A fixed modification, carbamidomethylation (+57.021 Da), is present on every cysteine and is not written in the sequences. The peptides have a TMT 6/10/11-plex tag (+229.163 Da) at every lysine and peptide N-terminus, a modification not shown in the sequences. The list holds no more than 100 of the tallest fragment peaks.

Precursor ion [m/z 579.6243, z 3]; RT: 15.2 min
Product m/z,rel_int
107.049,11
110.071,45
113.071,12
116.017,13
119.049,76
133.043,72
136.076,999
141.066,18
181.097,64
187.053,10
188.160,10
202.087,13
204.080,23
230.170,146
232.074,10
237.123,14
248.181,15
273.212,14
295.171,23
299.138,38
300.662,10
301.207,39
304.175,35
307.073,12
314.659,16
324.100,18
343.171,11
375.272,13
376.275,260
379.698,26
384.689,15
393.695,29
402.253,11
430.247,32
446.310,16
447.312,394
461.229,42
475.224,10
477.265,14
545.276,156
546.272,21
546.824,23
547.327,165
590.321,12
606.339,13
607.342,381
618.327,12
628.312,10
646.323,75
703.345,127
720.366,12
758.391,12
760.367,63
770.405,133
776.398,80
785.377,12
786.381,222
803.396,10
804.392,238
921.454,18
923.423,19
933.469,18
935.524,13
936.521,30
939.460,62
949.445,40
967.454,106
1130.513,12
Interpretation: AEDTGTYYCAK (near certain)
Mods: only the fixed ones
Molecular formula: C70[13C]8H119N15[15N]2O25S
Calculated monoisotopic mass: 1735.8493 Da
Cleavages seen: 10 of 10
Stretches of unproven order: none
Ions assigned:
133.043 Imm-C(cam)
136.076 Imm-Y
204.080 CA-CO internal
230.170 cleaved tag
232.074 CA internal
273.212 a1
301.207 b1
304.175 y3++
324.100 YC internal
376.275 y1
402.253 a2
430.247 b2
447.312 y2
545.276 b3
546.272 y7++
590.321 y3-NH3
607.342 y3
618.327 a4
628.312 b4-H2O
646.323 b4
703.345 b5
770.405 y4
776.398 a6
786.381 b6-H2O
804.392 b6
933.469 y5
939.460 a7
949.445 b7-H2O
967.454 b7
1130.513 b8

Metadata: The biological source of the sample is Gallus gallus. The sample: strain: specific-pathogen-free chicken; material: bursa of Fabricius; fraction: 5. The digesting enzyme was trypsin. Fragmentation by HCD; spectra measured on Q Exactive Plus.